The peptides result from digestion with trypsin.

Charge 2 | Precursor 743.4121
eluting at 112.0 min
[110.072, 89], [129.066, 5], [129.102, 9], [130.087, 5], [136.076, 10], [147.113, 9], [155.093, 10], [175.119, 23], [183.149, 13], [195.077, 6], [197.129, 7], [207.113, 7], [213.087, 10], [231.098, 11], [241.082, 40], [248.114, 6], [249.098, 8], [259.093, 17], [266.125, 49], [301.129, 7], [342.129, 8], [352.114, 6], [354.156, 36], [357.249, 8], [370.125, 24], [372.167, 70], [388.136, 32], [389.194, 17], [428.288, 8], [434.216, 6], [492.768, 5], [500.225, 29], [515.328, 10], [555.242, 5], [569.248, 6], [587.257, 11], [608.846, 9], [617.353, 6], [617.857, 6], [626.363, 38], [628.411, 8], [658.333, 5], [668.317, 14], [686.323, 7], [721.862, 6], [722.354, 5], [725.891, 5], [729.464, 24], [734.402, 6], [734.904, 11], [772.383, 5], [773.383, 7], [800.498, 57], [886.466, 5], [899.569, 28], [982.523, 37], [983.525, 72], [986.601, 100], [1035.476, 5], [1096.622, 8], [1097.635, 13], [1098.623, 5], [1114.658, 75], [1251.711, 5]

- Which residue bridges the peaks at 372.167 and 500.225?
  Spacing 128.058 -> glutamine (Q), residue mass 128.059.

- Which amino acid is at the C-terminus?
  Arginine, symbol R.

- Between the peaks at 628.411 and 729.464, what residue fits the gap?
  The gap equals 101.053 and corresponds to threonine (T), which has a residue mass of 101.048.

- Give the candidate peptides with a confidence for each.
  AYHQSVATLNLIR
Conf.: 99%

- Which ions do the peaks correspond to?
    110.072 imm. H
  136.076 imm. Y
  175.119 y1
  207.113 a2
  266.125 internal-HQ
  301.129 internal-YH
  354.156 b3-H2O
  372.167 b3
  500.225 b4
  515.328 y4
  569.248 b5-H2O
  587.257 b5
  617.353 y11-H2O++
  617.857 y11-H2O++ isotope
  626.363 y11++
  628.411 y5
  658.333 a6
  668.317 b6-H2O
  686.323 b6
  729.464 y6
  734.402 prec-H2O++
  734.904 prec-NH3++
  800.498 y7
  899.569 y8
  986.601 y9
  1097.635 y10-NH3
  1114.658 y10
  1251.711 y11

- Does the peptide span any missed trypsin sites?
  None.

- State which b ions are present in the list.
  b3, b4, b5 and b6.

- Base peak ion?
  That's y9 at m/z 986.601, in other words the last 9 residues (SVATLNLIR), charge 1+.